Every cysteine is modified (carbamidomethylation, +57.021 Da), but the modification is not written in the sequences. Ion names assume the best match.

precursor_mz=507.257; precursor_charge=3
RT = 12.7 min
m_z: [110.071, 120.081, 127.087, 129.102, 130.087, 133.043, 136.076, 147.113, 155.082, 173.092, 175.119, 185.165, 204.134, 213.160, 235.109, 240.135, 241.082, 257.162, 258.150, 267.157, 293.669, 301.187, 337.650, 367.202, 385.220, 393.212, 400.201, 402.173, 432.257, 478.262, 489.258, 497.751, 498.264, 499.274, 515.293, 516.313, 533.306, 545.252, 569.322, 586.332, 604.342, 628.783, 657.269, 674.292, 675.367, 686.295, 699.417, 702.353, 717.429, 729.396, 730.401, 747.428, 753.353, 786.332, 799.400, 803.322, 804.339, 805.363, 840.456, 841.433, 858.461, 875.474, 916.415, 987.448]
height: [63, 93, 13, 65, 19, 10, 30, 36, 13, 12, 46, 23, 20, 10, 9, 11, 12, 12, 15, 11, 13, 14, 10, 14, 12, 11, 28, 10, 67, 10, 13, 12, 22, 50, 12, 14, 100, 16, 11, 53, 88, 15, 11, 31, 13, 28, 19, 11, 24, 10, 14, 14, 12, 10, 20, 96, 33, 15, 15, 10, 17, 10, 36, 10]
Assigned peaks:
* 120.08 = b_2-H2O^2
* 133.04 = imm. C(cam)
* 155.08 = int AT-H2O
* 173.09 = int AT
* 175.12 = y_1
* 240.14 = b_2-NH3
* 257.16 = b_2
* 258.15 = y_5-H2O^2
* 267.16 = y_5^2
* 293.67 = y_6-H2O^2
* 337.65 = b_5^2
* 385.22 = b_3
* 402.17 = b_6^2
* 432.26 = y_4
* 515.29 = y_5-H2O
* 533.31 = y_5
* 545.25 = b_4
* 586.33 = y_6-H2O
* 604.34 = y_6
* 657.27 = b_5-NH3
* 674.29 = b_5
* 699.42 = y_7-H2O
* 717.43 = y_7
* 916.42 = b_7
* 987.45 = b_8
Top candidate: KQQCEELATGTVR (0.99)
Elemental formula: C61H106N20O23S
Calculated monoisotopic mass: 1518.7460 Da
Intensity explained: 47%
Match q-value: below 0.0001
Measured neutral mass: 1518.749 Da
Residues whose order the peaks leave open: K1-Q2, G10-V12

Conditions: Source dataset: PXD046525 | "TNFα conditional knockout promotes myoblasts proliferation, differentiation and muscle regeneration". The biological material was derived from Mus musculus. Recorded for this sample: material: primary myoblasts; genotype: floxed control (Tnf flox); time: 2 days differentiation; extract: cytoplasmic protein fraction. Protease: trypsin. Note that the data were acquired on Orbitrap Exploris 480 with HCD fragmentation.